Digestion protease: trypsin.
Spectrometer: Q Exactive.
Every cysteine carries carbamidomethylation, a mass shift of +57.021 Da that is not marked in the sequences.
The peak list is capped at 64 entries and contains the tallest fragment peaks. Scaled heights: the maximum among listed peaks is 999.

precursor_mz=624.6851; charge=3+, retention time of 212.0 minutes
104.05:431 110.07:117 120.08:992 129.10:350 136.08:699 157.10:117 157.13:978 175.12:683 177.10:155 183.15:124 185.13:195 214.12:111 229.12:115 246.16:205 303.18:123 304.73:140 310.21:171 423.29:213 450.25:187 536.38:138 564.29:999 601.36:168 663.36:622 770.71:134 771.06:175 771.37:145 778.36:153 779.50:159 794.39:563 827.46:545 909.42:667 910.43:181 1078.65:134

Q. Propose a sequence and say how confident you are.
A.
* IPLVLSVGALDMVNFGAR (99%)

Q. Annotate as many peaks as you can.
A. 104.05 (imm M); 120.08 (imm F); 129.10 (int VG-CO); 157.10 (int VG); 157.13 (int AL-CO); 175.12 (y1); 183.15 (a2); 185.13 (int AL); 214.12 (int VN); 229.12 (int LD); 246.16 (y2); 303.18 (y3); 310.21 (int PLV); 423.29 (b4); 450.25 (y4); 536.38 (b5); 564.29 (y5); 663.36 (y6); 779.50 (b8); 794.39 (y7); 909.42 (y8); 1078.65 (b11)

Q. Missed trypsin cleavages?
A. The peptide contains none.

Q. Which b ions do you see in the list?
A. b4, b5, b8 and b11.

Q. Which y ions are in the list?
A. y1, y2, y3, y4, y5, y6, y7 and y8.

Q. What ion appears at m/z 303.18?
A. m/z 303.18 is y3: the last 3 residues (GAR), charge 1+.